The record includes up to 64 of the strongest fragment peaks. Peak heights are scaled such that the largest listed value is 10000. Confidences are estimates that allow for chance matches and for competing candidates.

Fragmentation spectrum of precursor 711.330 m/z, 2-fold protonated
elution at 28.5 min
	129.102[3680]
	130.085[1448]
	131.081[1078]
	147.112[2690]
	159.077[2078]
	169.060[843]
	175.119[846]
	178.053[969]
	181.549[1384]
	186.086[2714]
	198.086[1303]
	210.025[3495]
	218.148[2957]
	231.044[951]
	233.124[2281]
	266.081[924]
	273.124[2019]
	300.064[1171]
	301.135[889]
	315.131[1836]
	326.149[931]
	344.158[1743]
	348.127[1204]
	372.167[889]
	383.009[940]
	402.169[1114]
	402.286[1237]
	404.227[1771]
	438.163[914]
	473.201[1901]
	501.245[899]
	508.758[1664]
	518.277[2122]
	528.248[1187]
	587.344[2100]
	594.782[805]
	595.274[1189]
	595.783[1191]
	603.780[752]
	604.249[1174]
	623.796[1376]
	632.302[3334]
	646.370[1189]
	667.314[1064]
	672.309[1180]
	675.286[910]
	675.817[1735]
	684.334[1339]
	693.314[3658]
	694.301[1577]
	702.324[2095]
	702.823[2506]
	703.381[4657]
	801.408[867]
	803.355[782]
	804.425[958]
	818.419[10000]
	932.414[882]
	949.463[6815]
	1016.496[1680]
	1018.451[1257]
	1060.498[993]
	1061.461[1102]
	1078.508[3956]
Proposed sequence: ASGQEMN[+0.9840]GKNWAK (confidence 99%)
PTMs: deamidation on N7 | Elemental formula: C59H92N18O21S | Matched intensity: 62% | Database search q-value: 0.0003 | Protein: Tubulin polymerization-promoting protein family member 3 (TPPP3, Q9BW30) | Protein positions: 25-37 | Organism: Homo sapiens | Precursor neutral mass: 1420.645 Da | Order taken from the database: none
What each peak is:
	129.102[3680] <y1-18>
	130.085[1448] <y1-17>
	131.081[1078] <a2>
	147.112[2690] <y1>
	159.077[2078] <b2>
	169.060[843] <?>
	175.119[846] <?>
	178.053[969] <?>
	181.549[1384] <?>
	186.086[2714] <int GQ>
	198.086[1303] <b3-18>
	210.025[3495] <?>
	218.148[2957] <y2>
	231.044[951] <?>
	233.124[2281] <?>
	266.081[924] <?>
	273.124[2019] <?>
	300.064[1171] <?>
	301.135[889] <?>
	315.131[1836] <int GQE>
	326.149[931] <b4-18>
	344.158[1743] <b4>
	348.127[1204] <?>
	372.167[889] <int NWA>
	383.009[940] <?>
	402.169[1114] <?>
	402.286[1237] <?>
	404.227[1771] <y3>
	438.163[914] <?>
	473.201[1901] <b5>
	501.245[899] <y4-17>
	508.758[1664] <?>
	518.277[2122] <y4>
	528.248[1187] <?>
	587.344[2100] <?>
	594.782[805] <y10-18(2+)>
	595.274[1189] <y10-17(2+)>
	595.783[1191] <?>
	603.780[752] <y10(2+)>
	604.249[1174] <b6>
	623.796[1376] <?>
	632.302[3334] <y11(2+)>
	646.370[1189] <y5>
	667.314[1064] <?>
	672.309[1180] <?>
	675.286[910] <?>
	675.817[1735] <y12(2+)>
	684.334[1339] <?>
	693.314[3658] <?>
	694.301[1577] <?>
	702.324[2095] <parent-18(2+)>
	702.823[2506] <parent-17(2+)>
	703.381[4657] <y6>
	801.408[867] <?>
	803.355[782] <?>
	804.425[958] <?>
	818.419[10000] <y7>
	932.414[882] <y8-17>
	949.463[6815] <y8>
	1016.496[1680] <?>
	1018.451[1257] <?>
	1060.498[993] <y9-18>
	1061.461[1102] <y9-17>
	1078.508[3956] <y9>

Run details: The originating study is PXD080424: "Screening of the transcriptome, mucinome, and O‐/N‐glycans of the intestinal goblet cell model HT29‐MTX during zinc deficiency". Organism: Homo sapiens. Proteins were proteolysed with trypsin. The fragmentation method was HCD, and the measurements were made on Orbitrap Eclipse.